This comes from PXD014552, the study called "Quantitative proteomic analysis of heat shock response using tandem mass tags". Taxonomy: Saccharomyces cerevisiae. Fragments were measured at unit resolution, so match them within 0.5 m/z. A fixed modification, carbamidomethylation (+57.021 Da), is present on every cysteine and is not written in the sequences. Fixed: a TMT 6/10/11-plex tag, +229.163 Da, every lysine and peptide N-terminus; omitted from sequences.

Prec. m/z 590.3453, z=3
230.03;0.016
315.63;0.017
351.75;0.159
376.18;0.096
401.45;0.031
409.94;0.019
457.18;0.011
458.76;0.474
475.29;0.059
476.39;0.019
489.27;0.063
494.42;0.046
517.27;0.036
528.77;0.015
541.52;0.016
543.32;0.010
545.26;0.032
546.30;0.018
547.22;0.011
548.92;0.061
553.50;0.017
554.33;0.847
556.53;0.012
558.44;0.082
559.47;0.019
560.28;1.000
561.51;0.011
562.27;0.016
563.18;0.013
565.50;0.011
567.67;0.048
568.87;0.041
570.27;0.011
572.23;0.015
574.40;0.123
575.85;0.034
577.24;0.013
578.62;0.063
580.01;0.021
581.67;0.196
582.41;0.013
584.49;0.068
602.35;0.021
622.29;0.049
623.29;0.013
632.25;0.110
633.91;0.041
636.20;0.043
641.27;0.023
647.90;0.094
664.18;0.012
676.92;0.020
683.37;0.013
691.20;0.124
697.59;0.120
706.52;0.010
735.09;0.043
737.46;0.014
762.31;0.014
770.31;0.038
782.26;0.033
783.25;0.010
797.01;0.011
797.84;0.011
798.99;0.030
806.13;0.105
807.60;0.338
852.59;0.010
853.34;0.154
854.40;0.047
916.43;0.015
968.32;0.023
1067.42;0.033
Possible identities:
1. KDVDACFVK (99%)
Modifications: only the fixed ones
Mass error: -1.2 ppm
Matched intensity: 29%
From protein: Elongation factor 1-gamma 2 (TEF4, P36008)
Protein positions: 124-132
Organism: Saccharomyces cerevisiae
Peak assignments: 376.18 (y1), 475.29 (y2), 622.29 (y3), 782.26 (y4), 853.34 (y5), 968.32 (y6), 1067.42 (y7), 351.75 (b2^2), 458.76 (b4^2), 494.42 (b5^2), 574.40 (b6^2), 647.90 (b7^2), 697.59 (b8^2), 584.49 (precursor-18^3), 476.39 (y2 isotope), 623.29 (y3 isotope), 783.25 (y4 isotope), 854.40 (y5 isotope)